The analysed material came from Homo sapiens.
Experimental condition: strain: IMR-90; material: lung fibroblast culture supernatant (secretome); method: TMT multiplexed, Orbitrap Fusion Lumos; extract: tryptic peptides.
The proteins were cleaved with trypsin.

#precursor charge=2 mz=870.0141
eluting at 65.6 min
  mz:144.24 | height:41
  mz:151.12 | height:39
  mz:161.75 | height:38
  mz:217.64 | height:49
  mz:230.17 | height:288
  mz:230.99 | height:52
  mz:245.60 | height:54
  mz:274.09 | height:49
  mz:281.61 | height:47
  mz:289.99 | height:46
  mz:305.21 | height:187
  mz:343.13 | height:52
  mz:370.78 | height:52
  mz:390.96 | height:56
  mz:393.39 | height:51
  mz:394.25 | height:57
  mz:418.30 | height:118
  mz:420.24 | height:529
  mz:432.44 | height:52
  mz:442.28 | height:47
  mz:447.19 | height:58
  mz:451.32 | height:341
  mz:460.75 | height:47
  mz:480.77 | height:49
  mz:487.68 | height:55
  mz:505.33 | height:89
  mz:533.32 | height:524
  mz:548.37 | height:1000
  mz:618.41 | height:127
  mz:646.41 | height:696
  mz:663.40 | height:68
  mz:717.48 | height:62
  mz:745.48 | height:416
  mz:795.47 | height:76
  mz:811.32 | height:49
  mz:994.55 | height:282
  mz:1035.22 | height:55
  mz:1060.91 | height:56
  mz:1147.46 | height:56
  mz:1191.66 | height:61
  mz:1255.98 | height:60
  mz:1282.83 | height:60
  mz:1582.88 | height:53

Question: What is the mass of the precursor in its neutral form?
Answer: Applying (m/z − 1.00728) × 2 yields 1738.014 Da.

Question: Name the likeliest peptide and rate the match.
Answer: (+304.21)-DILVPSFDPK(+304.21)
Chance of being right: 0.99
Could also be: none found

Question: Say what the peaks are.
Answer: 548.37 [y2], 646.41 [b3], 420.24 [b1], 533.32 [b2], 745.48 [b4], 451.32 [y1], 994.55 [y6], 305.21 [cleaved tag], 618.41 [a3], 505.33 [a2], 663.40 [y3], 717.48 [a4], 1191.66 [b8], 447.19 [int(PSFD)]

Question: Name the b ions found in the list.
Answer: b1, b2, b3, b4 and b8.

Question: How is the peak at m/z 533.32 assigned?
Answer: mz=533.32; ion=b2; description=the first 2 residues (DI), charge 1+

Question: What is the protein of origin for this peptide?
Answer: Alpha-1,6-mannosylglycoprotein 6-beta-N-acetylglucosaminyltransferase A (MGAT5, Q09328), residues 689 to 698.

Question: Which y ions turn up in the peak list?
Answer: y1, y2, y3 and y6.